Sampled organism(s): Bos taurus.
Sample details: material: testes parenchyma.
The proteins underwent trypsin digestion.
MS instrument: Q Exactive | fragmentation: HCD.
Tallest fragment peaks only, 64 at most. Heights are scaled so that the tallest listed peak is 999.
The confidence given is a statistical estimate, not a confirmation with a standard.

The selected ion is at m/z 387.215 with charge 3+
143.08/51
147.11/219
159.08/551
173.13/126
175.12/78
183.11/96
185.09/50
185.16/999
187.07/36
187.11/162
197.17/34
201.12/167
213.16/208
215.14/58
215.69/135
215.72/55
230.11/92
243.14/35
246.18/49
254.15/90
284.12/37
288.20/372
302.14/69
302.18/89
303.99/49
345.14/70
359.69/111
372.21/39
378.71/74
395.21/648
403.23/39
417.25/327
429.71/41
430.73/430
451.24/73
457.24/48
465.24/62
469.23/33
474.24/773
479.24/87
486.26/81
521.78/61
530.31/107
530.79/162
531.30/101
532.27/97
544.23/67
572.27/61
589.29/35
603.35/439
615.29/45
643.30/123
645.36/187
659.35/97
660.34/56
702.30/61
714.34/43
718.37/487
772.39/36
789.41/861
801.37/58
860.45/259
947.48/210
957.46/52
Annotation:
143.08: int. AA
147.11: y1
159.08: int. SA
173.13: int. LS-CO
183.11: int. LS-H2O
185.16: a2
187.07: int. AD
201.12: int. LS
213.16: b2
230.11: int. SAA
246.18: y2
302.14: int. DK(+58.01)
302.18: y5++
345.14: int. SAAD
359.69: y6++
395.21: y7++
417.25: y4
430.73: y8++
457.24: int. K(+58.01)GNV
465.24: y9-H2O++
474.24: y9++
521.78: y10-H2O++
530.79: y10++
603.35: y5
718.37: y6
772.39: y7-NH3
789.41: y7
860.45: y8
947.48: y9
Leading candidate: VLSAADK(+58.01)GNVK
P(correct): 75%